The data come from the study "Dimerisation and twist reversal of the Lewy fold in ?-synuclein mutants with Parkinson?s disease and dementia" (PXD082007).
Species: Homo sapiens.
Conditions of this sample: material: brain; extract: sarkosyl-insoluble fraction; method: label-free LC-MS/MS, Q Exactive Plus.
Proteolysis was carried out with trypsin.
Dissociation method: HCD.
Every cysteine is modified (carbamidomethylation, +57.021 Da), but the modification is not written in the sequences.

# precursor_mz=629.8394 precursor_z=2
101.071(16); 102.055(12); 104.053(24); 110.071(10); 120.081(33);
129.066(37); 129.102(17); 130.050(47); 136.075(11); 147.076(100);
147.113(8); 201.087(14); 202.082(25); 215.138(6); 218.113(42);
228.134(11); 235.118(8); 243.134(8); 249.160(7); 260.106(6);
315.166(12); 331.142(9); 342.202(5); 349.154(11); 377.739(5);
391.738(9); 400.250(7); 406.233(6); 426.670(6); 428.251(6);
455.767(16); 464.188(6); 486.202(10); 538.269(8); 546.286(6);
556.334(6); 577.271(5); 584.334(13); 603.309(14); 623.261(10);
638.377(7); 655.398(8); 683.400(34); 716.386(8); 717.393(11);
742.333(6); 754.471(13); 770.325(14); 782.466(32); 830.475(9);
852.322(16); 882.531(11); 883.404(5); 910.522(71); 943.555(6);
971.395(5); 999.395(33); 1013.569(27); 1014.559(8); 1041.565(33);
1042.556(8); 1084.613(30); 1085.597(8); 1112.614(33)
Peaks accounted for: y1 +Q = 147.076 | y2 +A = 218.113 | y3 +M = 349.154 | b5 = 584.334 | b6 +V = 683.400 | b6++ = 342.202 | b7 +V = 782.466 | b7++ = 391.738 | b8 +Q = 910.522 | b8++ = 455.767 | b9 +M = 1041.565 | b10 +A = 1112.614 | y1-H2O = 129.066 | y1-NH3 = 130.050 | y2-NH3 = 201.087 | y3-H2O = 331.142 | a5 = 556.334 | a7 = 754.471 | a8 = 882.531 | a9 = 1013.569 | a10 = 1084.613 | internal VQ = 228.134 | internal QM = 260.106 | Imm-Q = 101.071 | Imm-M = 104.053
Shortlist:
* AWRAVVVQMAQ	confident
Modified residues: none
Precursor error: -0.8 ppm
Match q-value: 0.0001